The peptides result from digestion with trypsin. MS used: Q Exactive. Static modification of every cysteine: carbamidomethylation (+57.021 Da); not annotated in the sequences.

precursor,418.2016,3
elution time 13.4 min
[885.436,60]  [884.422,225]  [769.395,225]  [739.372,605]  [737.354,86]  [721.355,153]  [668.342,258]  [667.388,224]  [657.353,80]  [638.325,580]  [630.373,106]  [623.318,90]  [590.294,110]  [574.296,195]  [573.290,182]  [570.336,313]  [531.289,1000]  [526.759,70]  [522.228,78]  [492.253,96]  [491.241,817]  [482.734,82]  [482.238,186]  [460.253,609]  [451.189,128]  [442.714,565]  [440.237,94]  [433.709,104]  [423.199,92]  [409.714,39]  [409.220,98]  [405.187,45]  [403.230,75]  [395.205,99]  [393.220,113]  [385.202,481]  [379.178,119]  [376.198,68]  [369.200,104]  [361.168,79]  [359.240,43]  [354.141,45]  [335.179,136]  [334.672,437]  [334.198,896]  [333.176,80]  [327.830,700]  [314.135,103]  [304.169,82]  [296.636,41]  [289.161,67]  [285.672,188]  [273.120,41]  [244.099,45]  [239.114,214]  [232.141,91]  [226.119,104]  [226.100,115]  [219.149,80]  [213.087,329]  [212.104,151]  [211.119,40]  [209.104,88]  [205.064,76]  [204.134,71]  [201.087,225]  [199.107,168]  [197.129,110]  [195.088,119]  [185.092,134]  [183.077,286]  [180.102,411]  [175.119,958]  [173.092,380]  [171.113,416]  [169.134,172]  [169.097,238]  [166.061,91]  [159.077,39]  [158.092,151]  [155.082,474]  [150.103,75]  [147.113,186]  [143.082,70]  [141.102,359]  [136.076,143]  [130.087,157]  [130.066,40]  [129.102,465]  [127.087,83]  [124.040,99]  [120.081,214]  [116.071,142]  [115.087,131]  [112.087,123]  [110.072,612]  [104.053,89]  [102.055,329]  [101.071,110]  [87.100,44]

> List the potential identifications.
EAAPDTHAGLDR
Estimated probability: 99%

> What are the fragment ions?
531.289 is y5+, 175.119 is y1+, 491.241 is y9++, 327.830 is y9+++, 110.072 is imm H, 460.253 is y4+, 442.714 is y8++, 385.202 is y7++, 173.092 is a2+, 102.055 is a1+, 183.077 is b2-H2O+, 668.342 is y6+, 769.395 is y7+, 201.087 is b2+, 884.422 is y8+, 158.092 is y1-NH3+, 112.087 is imm R-NH3, 433.709 is y8-H2O++, 314.135 is int PDT, 522.228 is int PDTHA, 403.230 is y3+, 526.759 is y10++, 376.198 is y7-H2O++, 354.141 is int DTH, 273.120 is y2-NH3+